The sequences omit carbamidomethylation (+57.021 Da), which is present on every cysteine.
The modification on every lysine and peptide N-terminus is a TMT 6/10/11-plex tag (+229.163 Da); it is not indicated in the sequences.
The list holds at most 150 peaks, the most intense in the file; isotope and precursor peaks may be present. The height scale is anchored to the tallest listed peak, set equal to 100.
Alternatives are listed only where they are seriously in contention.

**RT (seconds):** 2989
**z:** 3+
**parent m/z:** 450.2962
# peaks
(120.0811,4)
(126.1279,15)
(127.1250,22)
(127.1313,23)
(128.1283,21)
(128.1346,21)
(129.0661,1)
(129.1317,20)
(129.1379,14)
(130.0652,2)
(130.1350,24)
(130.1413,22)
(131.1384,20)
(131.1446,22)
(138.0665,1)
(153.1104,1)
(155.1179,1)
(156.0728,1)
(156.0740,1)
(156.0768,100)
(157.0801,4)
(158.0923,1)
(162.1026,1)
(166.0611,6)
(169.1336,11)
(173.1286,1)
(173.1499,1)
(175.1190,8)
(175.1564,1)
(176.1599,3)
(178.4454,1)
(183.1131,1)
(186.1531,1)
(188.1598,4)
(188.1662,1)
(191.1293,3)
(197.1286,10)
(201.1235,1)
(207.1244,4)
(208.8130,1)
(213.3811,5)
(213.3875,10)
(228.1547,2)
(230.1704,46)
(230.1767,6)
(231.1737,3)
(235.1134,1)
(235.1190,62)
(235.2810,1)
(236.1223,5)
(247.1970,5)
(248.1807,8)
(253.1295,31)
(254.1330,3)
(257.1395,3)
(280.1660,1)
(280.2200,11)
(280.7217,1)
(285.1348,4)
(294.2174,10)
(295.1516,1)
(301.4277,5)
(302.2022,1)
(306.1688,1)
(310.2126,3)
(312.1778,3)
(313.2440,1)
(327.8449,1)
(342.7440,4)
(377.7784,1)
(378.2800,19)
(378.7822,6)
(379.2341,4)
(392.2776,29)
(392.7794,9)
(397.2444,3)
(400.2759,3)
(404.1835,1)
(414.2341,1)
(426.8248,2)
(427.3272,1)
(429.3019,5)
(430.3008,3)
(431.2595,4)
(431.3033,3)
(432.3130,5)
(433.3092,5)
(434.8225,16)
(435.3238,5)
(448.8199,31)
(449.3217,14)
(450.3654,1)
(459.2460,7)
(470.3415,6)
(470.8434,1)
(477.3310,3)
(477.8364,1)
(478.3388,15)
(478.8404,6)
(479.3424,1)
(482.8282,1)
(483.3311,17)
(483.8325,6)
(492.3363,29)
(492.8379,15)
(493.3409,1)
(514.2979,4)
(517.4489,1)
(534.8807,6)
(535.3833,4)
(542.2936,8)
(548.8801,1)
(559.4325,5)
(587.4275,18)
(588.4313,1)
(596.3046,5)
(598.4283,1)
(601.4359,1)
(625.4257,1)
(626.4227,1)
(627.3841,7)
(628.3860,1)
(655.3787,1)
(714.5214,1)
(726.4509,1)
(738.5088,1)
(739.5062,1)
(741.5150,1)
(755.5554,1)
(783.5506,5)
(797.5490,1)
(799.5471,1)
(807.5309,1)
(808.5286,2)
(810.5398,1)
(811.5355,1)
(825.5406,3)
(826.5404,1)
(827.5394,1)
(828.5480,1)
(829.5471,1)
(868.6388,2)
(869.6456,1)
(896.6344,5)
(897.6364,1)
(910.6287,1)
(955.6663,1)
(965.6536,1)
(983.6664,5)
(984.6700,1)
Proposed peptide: KPVLSLPH
ID confidence: 0.99
Molecular formula: C58[13C]8H111N13[15N]2O14
Monoisotopic mass: 1347.8644 Da
Precursor error: +1.8 ppm
Backbone bonds with an ion: 7 of 7
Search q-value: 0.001
Organism: Mus musculus
Peptide ends: one end was not made by the enzyme
Order not shown by the fragments: none
Peaks accounted for: reporter at 126.1279, reporter at 127.1250, reporter at 127.1313, reporter at 128.1283, reporter at 128.1346, reporter at 129.1317, reporter at 129.1379, reporter at 130.1350, reporter at 130.1413, reporter at 131.1384, reporter at 131.1446, y1-H2O at 138.0665, y1 at 156.0768, y1 M+1 at 157.0801, internal-PV-CO at 169.1336, internal-LS-CO at 173.1286, internal-LS-H2O at 183.1131, internal-PV at 197.1286, internal-LS at 201.1235, whole tag at 230.1704, whole tag M+1 at 231.1737, y2-H2O at 235.1190, y2-H2O M+1 at 236.1223, y2 at 253.1295, y2 M+1 at 254.1330, b1^2+ at 294.2174, internal-PVL at 310.2126, b2^2+ at 342.7440, b3^2+ at 392.2776, b3^2+ M+1 at 392.7794, internal-PVLS at 397.2444, b5-H2O^2+ at 483.3311, b5-H2O^2+ M+1 at 483.8325, b5^2+ at 492.3363, b5^2+ M+1 at 492.8379, b5^2+ M+2 at 493.3409, b6^2+ at 548.8801, a1 at 559.4325, b1 at 587.4275, b1 M+1 at 588.4313, a3 at 755.5554, b3 at 783.5506, a4 at 868.6388, a4 M+1 at 869.6456, b4 at 896.6344, b4 M+1 at 897.6364, a5 at 955.6663, b5-H2O at 965.6536, b5 at 983.6664, b5 M+1 at 984.6700

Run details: Species of origin: Mus musculus. The sample was digested using trypsin. MS2 spectra: HCD, acquired on Q Exactive HF.